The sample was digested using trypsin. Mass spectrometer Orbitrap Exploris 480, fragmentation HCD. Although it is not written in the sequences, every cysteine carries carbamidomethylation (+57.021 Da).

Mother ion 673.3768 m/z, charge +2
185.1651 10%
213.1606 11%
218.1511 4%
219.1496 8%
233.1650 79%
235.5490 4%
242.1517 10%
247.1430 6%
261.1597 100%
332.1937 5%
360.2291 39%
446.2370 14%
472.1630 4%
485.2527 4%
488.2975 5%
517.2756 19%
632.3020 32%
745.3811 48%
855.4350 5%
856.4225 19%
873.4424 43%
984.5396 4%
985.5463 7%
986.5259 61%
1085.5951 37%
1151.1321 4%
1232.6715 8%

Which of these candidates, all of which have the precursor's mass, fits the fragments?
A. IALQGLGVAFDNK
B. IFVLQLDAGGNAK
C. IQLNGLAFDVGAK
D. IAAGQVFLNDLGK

B, namely IFVLQLDAGGNAK. The counts of b and y ions that match are 3 for A, 12 for B, 3 for C and 1 for D.

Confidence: very strong
Matched peaks: y2 = 218.1511 | y3 = 332.1937 | y5 = 446.2370 | y6 = 517.2756 | y7 = 632.3020 | y8 = 745.3811 | y9 = 873.4424 | y10 = 986.5259 | y11 = 1085.5951 | y12 = 1232.6715 | b2 = 261.1597 | b3 = 360.2291 | y9-18 = 855.4350 | y9-17 = 856.4225 | y10-17^2+ = 485.2527 | a2 = 233.1650 | internal VL-28 = 185.1651 | internal VL = 213.1606 | internal FV-28 = 219.1496 | internal LQ = 242.1517 | internal FV = 247.1430